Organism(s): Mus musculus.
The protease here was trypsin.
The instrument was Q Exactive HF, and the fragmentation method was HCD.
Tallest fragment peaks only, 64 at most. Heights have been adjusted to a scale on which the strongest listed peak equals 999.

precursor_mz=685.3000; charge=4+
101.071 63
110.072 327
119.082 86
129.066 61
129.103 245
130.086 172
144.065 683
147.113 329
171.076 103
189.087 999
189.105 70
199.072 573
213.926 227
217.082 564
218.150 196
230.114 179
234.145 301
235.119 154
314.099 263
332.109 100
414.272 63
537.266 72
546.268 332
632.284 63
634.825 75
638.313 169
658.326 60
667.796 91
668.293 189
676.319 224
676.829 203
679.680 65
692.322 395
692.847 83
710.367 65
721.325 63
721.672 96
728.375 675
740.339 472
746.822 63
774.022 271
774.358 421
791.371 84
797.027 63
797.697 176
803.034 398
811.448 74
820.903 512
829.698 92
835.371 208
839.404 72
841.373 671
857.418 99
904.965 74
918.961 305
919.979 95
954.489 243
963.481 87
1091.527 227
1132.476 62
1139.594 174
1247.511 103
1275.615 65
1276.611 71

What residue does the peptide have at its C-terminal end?
It is lysine (K).

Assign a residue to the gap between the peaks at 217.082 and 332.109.
Taking the difference yields 115.027, in agreement with aspartate (D), residue mass 115.027.

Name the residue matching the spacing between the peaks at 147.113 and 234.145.
The spacing comes out at 87.032. That corresponds to serine (S), residue mass 87.032.

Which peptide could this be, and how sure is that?
DTDSTGSPDRDGMQPSPHEPPYHSK
Confidence: 99%

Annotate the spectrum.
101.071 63 immonium Q
110.072 327 immonium H
119.082 86 none
129.066 61 none
129.103 245 y1-H2O
130.086 172 y1-NH3
144.065 683 none
147.113 329 y1
171.076 103 none
189.087 999 a2
189.105 70 none
199.072 573 b2-H2O
213.926 227 none
217.082 564 b2
218.150 196 none
230.114 179 none
234.145 301 y2
235.119 154 internal PH
314.099 263 b3-H2O
332.109 100 b3
414.272 63 none
537.266 72 y9-H2O(2+)
546.268 332 y9(2+)
632.284 63 none
634.825 75 none
638.313 169 y11(2+)
658.326 60 none
667.796 91 none
668.293 189 none
676.319 224 none
676.829 203 none
679.680 65 none
692.322 395 y18(3+)
692.847 83 none
710.367 65 y6-H2O
721.325 63 y19(3+)
721.672 96 none
728.375 675 y6
740.339 472 y20(3+)
746.822 63 none
774.022 271 y21(3+)
774.358 421 y21(3+) M+1
791.371 84 none
797.027 63 none
797.697 176 none
803.034 398 y22(3+)
811.448 74 none
820.903 512 none
829.698 92 none
835.371 208 none
839.404 72 y7-H2O
841.373 671 y23(3+)
857.418 99 y7
904.965 74 none
918.961 305 none
919.979 95 none
954.489 243 none
963.481 87 none
1091.527 227 y9
1132.476 62 none
1139.594 174 none
1247.511 103 none
1275.615 65 y11
1276.611 71 y11 M+1

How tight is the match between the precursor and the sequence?
m/z calculated: 685.2991. Resulting error: +1.3 ppm.